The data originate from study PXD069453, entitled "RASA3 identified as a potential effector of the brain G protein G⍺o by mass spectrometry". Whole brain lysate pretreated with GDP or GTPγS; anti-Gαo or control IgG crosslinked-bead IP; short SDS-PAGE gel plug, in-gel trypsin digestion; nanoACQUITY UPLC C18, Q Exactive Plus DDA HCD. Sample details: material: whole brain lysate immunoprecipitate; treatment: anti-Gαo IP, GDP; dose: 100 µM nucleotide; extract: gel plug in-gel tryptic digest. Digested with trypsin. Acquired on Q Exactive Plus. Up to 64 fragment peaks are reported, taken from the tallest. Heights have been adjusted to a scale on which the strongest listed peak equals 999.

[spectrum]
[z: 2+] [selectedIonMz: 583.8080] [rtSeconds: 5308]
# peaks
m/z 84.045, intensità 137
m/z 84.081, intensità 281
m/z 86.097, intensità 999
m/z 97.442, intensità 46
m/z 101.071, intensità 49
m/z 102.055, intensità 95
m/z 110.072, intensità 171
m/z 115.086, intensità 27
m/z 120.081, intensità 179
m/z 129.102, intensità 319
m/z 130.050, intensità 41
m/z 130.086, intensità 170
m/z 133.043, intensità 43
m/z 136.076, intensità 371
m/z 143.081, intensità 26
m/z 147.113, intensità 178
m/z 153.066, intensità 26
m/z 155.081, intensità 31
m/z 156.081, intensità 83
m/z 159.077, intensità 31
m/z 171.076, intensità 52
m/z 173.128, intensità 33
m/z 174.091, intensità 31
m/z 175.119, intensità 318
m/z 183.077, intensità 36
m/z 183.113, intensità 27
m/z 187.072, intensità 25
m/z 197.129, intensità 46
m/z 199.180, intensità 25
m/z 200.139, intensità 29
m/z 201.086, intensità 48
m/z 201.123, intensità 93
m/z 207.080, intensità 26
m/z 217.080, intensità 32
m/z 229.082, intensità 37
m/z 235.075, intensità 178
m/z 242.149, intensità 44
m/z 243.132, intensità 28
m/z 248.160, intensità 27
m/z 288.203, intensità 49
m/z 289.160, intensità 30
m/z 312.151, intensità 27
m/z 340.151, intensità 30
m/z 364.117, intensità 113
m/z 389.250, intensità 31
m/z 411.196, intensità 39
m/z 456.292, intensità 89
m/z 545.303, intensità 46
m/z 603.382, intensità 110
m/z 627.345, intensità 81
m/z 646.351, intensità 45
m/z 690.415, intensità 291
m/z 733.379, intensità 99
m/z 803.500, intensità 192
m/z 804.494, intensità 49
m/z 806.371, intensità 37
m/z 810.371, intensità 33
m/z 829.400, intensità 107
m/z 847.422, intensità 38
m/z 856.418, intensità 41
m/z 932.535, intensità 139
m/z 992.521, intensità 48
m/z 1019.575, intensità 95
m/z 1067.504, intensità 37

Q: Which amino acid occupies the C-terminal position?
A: It is arginine (R).

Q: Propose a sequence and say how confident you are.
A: M[+15.9949]SELSTITLR
Confidence in the match: 99%

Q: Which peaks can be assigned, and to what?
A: 84.05 immonium E-H2O, 86.10 immonium L/I, 102.06 immonium E, 171.08 b2-CH4SO, 173.13 int(LS-CO), 175.12 y1, 183.11 int(LS-H2O), 201.12 int(LS), 207.08 a2, 217.08 int(SE), 235.08 b2, 243.13 int(EL), 288.20 y2, 364.12 b3, 389.25 y3, 603.38 y5, 690.42 y6, 803.50 y7, 932.54 y8, 1019.58 y9

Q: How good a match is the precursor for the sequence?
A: Computed m/z 583.8079, giving +0.1 ppm error.

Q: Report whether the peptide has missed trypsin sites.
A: No, none.

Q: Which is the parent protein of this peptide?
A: Pituitary adenylate cyclase-activating polypeptide type I receptor (Adcyap1r1, P70205), residues 369 to 378.